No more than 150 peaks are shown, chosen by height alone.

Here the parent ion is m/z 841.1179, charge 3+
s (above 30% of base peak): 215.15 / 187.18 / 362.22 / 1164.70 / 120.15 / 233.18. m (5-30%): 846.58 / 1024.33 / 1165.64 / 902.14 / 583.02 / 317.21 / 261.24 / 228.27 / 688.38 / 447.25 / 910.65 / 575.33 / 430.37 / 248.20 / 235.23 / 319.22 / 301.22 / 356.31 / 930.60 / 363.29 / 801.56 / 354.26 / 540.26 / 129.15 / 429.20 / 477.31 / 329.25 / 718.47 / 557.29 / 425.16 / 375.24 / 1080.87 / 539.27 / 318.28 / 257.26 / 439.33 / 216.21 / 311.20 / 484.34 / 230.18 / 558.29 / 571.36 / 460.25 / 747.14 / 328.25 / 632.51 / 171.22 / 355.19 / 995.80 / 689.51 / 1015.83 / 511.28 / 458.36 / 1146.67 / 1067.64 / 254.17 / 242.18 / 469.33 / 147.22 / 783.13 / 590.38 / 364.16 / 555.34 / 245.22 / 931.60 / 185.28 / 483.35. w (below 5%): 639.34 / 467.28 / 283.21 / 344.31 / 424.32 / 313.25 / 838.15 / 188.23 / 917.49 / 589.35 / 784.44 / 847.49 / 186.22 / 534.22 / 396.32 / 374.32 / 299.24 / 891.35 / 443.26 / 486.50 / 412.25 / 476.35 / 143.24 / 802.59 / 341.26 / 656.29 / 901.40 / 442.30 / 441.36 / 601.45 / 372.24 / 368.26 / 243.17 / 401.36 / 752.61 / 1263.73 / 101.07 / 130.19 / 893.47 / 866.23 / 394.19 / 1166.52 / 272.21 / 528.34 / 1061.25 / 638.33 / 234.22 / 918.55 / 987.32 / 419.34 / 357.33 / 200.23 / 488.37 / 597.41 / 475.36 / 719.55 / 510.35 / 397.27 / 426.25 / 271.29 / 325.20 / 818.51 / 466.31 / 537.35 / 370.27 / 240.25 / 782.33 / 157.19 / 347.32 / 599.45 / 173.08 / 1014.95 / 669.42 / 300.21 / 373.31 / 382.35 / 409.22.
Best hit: TLFIGGLQGAANDVPHEIIQQATK
Match confidence: 0.99
Chemical formula: C112H181N31O35 | Precursor error: -0.7 ppm | Cleavages seen: 16 of 23 | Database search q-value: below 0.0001 | Observed mass: 2520.332 Da | Residues the ladder does not order: T1-L2, G9-D13, H16-E17
Ion assignments:
y1 +K 147.22
y2 +T 248.20
y3 +A 319.22
y4 +Q 447.25
y5 +Q 575.33
y6 +I 688.38
y7 +I 801.56
y9 +HE 1067.64
y10 +P 1164.70
y10++ 583.02
y11 +V 1263.73
y16++ 846.58
y17++ +Q 910.65
y20++ +GGL 1024.33
b2 +TL 215.15
b3 +F 362.22
b4 +I 475.36
b6 +GG 589.35
y1-H2O 129.15
y2-H2O 230.18
y3-H2O 301.22
y4-H2O 429.20
y5-H2O 557.29
y10-H2O 1146.67
b6-H2O 571.36
a2 187.18
y8 or a10 930.60
imm. F 120.15
b3 iso1 363.29
y6 iso1 689.51
y7 iso1 802.59
y10 iso1 1165.64

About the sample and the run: Experimental condition: organism: Salmonella enterica serovar Typhimurium; material: cells; medium: M9CA medium with glucose. The protease here was trypsin. Measurements were performed with Orbitrap Fusion Lumos as the instrument. Low-resolution MS/MS; allow 0.5 m/z on fragment masses.